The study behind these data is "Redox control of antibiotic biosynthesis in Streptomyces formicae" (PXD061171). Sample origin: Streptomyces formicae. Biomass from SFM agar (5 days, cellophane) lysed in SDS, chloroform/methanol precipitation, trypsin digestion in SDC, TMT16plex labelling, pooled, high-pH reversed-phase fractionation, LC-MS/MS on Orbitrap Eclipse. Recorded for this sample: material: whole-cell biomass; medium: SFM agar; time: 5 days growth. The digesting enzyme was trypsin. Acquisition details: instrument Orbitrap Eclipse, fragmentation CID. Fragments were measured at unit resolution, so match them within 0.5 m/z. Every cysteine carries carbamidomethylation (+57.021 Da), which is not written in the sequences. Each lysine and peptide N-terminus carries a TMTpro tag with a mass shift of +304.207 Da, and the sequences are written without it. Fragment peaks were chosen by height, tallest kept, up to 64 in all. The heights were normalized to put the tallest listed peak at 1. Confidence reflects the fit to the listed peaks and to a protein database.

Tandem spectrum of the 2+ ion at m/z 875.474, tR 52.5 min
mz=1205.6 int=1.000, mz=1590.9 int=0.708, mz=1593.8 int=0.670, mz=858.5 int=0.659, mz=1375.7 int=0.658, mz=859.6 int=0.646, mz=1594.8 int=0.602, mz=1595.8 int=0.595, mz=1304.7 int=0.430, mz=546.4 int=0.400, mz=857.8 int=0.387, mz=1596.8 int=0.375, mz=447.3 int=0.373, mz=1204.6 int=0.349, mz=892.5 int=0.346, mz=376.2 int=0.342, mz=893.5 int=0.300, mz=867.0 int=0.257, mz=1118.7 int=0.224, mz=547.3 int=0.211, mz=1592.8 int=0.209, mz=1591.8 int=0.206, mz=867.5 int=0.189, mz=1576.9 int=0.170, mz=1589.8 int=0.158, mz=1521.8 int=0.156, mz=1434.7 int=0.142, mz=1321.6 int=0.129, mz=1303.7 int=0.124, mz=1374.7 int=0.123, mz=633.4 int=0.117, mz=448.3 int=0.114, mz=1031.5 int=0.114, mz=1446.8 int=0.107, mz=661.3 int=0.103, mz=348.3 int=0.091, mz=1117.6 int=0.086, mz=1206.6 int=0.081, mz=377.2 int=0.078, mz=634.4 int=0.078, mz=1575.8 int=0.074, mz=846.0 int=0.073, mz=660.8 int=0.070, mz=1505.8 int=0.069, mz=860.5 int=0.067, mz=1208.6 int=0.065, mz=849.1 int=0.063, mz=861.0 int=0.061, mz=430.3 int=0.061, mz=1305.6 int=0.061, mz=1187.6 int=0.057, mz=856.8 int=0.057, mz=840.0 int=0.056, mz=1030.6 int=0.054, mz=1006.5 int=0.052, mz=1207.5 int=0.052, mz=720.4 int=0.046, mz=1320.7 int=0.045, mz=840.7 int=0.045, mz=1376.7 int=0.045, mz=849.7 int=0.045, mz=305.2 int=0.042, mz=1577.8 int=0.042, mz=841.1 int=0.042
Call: AAVSSGDNSNIIAAR (near certain, 99%)
Modified residues: only the fixed ones
Molecular formula: C66[13C]7H125N21[15N]2O26
Theoretical neutral mass: 1748.9342 Da
Bonds covered: 9 of 14
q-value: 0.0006
Cleavage: one end was not made by the enzyme
Residues whose order the peaks leave open: G6-D7, S9-I11, I12-A14
Fragment ions: 430.3 (y4), 858.5 (y8), 1030.6 (y10), 1117.6 (y11), 1204.6 (y12), 1303.7 (y13), 1374.7 (y14), 376.2 (b1), 447.3 (b2), 546.4 (b3), 633.4 (b4), 720.4 (b5), 892.5 (b7), 1006.5 (b8), 1320.7 (b11), 1575.8 (b14), 1187.6 (y12-NH3), 348.3 (a1), 867.5 (precursor-NH3^2), 377.2 (b1 M+1), 448.3 (b2 M+1)